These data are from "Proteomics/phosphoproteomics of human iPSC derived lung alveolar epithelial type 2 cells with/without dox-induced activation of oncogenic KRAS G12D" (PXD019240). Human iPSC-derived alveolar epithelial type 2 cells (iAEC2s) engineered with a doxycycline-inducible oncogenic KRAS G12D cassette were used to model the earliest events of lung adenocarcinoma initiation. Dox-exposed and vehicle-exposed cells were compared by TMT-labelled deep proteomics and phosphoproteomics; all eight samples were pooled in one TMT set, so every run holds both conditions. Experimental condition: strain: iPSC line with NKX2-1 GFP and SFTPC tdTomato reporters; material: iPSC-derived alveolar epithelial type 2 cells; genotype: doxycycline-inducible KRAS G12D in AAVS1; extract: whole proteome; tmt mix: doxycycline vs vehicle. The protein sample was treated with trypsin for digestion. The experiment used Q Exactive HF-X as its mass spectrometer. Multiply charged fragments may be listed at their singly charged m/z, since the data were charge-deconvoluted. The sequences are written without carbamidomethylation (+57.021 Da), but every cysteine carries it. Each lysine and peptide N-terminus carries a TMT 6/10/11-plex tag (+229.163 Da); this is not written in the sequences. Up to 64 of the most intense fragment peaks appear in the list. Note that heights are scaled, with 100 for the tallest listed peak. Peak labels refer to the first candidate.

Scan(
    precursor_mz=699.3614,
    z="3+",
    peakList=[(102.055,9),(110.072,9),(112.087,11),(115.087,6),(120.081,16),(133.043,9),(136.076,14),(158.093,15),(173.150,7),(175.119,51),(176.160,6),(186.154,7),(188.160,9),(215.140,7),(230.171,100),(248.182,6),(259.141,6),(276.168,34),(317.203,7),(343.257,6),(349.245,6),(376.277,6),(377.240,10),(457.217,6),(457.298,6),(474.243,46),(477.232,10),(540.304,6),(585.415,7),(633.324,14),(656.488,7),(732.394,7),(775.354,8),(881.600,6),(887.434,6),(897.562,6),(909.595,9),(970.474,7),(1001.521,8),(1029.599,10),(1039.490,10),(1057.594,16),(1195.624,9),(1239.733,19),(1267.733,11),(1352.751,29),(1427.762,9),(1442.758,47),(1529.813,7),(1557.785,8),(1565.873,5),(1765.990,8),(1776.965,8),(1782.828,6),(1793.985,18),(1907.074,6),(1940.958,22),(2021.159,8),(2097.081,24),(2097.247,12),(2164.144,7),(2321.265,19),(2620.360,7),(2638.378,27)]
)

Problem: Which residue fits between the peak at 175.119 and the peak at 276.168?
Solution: The distance between the peaks is 101.049, which fits the residue mass of threonine (T), 101.048.

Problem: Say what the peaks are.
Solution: y1+ at 175.119, y2+ at 276.168, y8+ at 1039.490, b1+ at 377.240, b2+ at 540.304, b3+ at 897.562, b4+ at 1057.594, b6+ at 1267.733, b7+ at 1427.762, y1-NH3+ at 158.093, y2-NH3+ at 259.141, a1+ at 349.245, a4+ at 1029.599, a6+ at 1239.733, imm(E) at 102.055, imm(R-NH3) at 112.087, imm(F) at 120.081, imm(C(cam)) at 133.043, imm(Y) at 136.076, whole tag at 230.171

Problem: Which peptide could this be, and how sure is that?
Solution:
* FYKCPLCTYETR [0.99]

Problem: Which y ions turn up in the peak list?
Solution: y1, y2 and y8.

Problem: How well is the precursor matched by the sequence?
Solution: Error in ppm: -0.6 (calculated m/z 699.3618).

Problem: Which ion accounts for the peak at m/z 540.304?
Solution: m/z: 540.304 | Ion: b2+ | Description: the first 2 residues (FY), charge 1+

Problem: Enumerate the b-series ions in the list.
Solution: b1, b2, b3, b4, b6 and b7.